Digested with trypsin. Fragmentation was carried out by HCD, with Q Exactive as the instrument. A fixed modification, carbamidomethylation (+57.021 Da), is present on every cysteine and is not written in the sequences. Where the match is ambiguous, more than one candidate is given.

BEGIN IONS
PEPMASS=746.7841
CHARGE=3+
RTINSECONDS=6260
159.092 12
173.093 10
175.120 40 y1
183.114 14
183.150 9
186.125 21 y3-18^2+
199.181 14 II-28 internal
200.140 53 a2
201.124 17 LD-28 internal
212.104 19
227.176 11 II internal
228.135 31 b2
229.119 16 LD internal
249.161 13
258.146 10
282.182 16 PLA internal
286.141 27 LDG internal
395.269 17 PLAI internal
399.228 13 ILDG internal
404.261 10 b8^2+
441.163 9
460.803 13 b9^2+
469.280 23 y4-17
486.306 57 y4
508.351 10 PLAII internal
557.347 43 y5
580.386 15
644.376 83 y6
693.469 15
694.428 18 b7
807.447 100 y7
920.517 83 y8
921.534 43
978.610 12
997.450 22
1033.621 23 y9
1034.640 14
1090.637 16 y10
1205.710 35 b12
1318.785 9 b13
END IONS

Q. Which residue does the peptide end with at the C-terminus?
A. R, arginine.

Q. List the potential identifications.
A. NIGKPLAIILDGILYSAPTIR
ID confidence: high, 99%
Not ruled out: none close

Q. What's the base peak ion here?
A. Ion y7 is the peak at m/z 807.447: the last 7 residues (YSAPTIR), charge 1+.

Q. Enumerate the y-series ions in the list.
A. y1, y4, y5, y6, y7, y8, y9 and y10.

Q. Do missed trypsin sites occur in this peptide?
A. No missed sites.